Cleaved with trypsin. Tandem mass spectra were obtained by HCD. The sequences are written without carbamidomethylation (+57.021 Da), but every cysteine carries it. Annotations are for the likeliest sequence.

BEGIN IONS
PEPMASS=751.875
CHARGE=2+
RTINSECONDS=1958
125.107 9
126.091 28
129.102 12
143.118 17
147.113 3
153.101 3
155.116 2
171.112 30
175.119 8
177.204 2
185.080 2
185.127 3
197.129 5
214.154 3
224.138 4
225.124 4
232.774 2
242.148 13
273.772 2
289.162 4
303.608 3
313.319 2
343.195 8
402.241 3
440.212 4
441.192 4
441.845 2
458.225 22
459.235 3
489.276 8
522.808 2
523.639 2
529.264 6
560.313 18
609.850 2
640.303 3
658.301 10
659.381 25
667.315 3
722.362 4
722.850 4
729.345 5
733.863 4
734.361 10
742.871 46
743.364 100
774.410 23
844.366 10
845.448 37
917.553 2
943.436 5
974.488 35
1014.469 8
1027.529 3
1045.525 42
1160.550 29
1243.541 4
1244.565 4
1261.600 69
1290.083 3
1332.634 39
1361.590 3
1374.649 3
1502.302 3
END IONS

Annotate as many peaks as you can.
| m/z | ion |
|---|---|
| 143.12 | a1 |
| 171.11 | b1 |
| 175.12 | y1 |
| 214.15 | a2 |
| 224.14 | b2-H2O |
| 225.12 | b2-NH3 |
| 242.15 | b2 |
| 289.16 | y2 |
| 343.20 | b3 |
| 402.24 | y3 |
| 440.21 | b4-H2O |
| 441.19 | b4-NH3 |
| 458.23 | b4 |
| 489.28 | y4 |
| 529.26 | b5 |
| 560.31 | y5 |
| 658.30 | b6 |
| 659.38 | y6 |
| 729.35 | b7 |
| 742.87 | parent-H2O²⁺ |
| 743.36 | parent-NH3²⁺ |
| 774.41 | y7 |
| 844.37 | b8 |
| 845.45 | y8 |
| 943.44 | b9 |
| 974.49 | y9 |
| 1014.47 | b10 |
| 1045.53 | y10 |
| 1160.55 | y11 |
| 1244.57 | y12-NH3 |
| 1261.60 | y12 |
| 1332.63 | y13 |

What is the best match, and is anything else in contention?
(ac)-KATDAEADVASLNR
Confidence: 0.99
Also possible: none

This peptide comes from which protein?
Tropomyosin beta chain (TPM2, P07951), residues 77 to 90; the same sequence is also encoded elsewhere (other genes: 1).